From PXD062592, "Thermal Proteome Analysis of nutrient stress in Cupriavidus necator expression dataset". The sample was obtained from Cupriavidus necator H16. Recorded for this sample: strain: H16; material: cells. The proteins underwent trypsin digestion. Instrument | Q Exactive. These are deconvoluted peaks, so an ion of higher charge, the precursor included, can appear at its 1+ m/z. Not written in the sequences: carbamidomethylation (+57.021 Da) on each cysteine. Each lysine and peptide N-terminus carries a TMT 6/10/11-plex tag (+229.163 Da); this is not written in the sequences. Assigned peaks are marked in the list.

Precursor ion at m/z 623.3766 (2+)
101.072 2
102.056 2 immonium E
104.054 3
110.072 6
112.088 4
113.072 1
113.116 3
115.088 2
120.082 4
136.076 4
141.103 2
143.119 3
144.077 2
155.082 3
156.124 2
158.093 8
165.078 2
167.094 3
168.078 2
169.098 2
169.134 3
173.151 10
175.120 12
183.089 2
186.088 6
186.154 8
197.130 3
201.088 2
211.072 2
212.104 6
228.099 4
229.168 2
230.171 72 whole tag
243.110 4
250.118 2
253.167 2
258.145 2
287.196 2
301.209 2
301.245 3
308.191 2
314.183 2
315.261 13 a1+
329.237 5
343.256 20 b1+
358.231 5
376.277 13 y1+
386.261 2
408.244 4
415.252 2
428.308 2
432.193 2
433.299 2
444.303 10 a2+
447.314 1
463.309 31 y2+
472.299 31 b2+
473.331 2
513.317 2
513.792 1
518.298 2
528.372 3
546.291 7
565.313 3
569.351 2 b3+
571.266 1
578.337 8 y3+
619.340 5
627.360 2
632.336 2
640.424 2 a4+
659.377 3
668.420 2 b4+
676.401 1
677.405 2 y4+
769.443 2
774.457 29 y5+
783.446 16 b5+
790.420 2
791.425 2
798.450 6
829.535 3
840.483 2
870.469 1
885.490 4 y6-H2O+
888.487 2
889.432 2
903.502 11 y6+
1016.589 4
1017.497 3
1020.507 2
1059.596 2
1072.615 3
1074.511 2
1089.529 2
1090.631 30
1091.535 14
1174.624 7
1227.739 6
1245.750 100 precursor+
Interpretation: LEPVDSK
ID confidence: 0.99
Formula: C50[13C]8H98N10[15N]2O17; Theoretical neutral mass: 1244.7382 Da; Precursor error: +0.4 ppm; Protein match: DUF5666 domain-containing protein (H16_A0496, Q0KEC5); Position in protein: 96-102; Order taken from the database: none